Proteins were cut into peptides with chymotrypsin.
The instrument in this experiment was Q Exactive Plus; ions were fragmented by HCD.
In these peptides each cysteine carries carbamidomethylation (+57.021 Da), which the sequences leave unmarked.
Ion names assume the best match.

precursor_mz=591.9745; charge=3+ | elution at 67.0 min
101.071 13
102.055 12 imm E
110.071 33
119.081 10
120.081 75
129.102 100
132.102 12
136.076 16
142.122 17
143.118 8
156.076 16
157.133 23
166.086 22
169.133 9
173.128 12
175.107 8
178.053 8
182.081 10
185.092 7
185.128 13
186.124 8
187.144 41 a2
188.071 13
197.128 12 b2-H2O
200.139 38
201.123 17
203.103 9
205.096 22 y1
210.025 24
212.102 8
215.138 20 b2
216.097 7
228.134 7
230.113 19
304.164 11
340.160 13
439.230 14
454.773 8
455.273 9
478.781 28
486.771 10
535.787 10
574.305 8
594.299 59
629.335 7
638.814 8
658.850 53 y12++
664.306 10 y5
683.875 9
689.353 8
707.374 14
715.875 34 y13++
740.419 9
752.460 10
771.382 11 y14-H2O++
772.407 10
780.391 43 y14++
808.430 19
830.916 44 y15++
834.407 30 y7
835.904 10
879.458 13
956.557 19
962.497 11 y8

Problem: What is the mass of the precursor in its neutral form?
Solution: 1772.902 Da, found by subtracting 1.00728 from the m/z and multiplying the difference by 3.

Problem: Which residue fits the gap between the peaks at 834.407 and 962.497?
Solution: Spacing 128.090 -> lysine (K), residue mass 128.095.

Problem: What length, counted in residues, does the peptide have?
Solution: 16 residues long.

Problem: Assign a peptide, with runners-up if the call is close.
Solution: LTENPSGIKGISRDTW (confidence 99%)

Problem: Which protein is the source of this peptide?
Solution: DCN1-like protein 3 (DCUN1D3, Q8IWE4), residues 228 to 243.

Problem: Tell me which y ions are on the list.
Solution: y1, y5, y7, y8, y12, y13, y14 and y15.